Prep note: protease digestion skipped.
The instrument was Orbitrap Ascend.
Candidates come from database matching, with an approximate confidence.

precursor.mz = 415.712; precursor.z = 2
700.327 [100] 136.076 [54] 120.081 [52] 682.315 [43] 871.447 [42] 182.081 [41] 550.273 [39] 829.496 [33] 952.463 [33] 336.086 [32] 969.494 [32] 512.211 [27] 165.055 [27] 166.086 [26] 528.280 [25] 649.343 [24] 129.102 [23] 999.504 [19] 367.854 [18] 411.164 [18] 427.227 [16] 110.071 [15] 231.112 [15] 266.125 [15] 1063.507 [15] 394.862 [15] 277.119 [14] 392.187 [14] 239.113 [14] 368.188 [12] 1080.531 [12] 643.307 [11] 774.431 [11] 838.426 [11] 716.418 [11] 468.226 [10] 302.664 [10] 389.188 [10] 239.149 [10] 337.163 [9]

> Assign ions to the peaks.
110.071 = immonium H; 136.076 = immonium Y; 182.081 = y1; 266.125 = b3; 337.163 = b4; 550.273 = b6; 649.343 = b7

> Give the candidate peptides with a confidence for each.
AGHAVNVY, fairly high, 90%
Probably co-isolated: MGDTHTGL, 2+, precursor 416.19. Ions: 427.227 = y4; 528.280 = y5; 643.307 = y6; 700.327 = y7